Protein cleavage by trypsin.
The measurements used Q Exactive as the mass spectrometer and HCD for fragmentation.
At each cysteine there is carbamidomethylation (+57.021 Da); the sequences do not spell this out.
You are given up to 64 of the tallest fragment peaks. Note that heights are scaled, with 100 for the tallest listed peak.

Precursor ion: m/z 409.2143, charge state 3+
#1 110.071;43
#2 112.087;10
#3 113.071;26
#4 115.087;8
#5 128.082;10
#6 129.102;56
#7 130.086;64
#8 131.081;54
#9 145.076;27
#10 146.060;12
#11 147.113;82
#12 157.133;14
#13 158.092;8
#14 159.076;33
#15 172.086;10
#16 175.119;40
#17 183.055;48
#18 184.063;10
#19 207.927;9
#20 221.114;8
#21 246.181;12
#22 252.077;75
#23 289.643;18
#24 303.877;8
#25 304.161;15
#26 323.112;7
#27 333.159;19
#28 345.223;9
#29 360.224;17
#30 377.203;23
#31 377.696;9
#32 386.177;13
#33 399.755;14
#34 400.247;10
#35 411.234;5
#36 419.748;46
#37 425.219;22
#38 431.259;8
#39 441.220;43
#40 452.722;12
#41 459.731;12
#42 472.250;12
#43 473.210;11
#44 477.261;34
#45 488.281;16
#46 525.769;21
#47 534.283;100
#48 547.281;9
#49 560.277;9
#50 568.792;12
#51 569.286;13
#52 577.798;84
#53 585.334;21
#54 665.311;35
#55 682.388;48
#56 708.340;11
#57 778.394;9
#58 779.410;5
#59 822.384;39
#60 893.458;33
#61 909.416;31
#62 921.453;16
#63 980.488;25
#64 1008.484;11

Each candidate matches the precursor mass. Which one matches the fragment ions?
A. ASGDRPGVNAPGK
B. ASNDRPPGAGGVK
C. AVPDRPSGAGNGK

Which one? B, ASNDRPPGAGGVK. Count of matched b and y ions: 5 for A, 12 for B and 2 for C.

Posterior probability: 99%
Marked peaks: 147.113 y1 +K; 246.181 y2 +V; 360.224 y4 +GG; 431.259 y5 +A; 488.281 y6 +G; 585.334 y7 +P; 682.388 y8 +P; 419.748 y9++ +R; 477.261 y10++ +D; 534.283 y11++ +N; 577.798 y12++ +S; 159.076 b2 +AS; 129.102 y1-H2O; 130.086 y1-NH3; 411.234 y9-NH3++; 525.769 y11-NH3++; 568.792 y12-H2O++; 569.286 y12-NH3++; 131.081 a2; 386.177 NDR internal; 473.210 SNDR internal; 112.087 imm R-NH3